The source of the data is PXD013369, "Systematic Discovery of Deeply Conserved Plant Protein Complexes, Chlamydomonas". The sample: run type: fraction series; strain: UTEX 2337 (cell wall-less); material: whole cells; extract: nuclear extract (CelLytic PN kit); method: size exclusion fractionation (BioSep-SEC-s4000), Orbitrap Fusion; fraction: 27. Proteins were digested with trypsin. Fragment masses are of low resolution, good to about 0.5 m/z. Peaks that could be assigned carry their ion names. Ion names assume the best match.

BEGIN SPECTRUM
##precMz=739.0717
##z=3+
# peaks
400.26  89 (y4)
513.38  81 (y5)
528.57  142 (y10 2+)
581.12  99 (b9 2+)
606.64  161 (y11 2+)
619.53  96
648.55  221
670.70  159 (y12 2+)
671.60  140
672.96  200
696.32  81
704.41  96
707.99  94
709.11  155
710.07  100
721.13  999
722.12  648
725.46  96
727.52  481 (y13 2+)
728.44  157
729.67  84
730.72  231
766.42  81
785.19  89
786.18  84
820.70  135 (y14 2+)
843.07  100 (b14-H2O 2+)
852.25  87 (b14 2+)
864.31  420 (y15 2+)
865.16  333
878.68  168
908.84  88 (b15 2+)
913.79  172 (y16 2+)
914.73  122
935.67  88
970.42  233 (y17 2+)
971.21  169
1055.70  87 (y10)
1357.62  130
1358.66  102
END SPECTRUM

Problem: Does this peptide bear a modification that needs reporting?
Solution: No modifications to list.

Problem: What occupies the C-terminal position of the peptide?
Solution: Arginine, i.e. R.

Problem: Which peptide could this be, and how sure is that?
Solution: YLLVSWLERPWSTALPAGR
Conf.: near certain
Runners-up: none close

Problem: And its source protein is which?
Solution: Probable glutamyl endopeptidase, chloroplastic (CHLRE_07g313122v5, A0A2K3DII0), residues 389 to 407.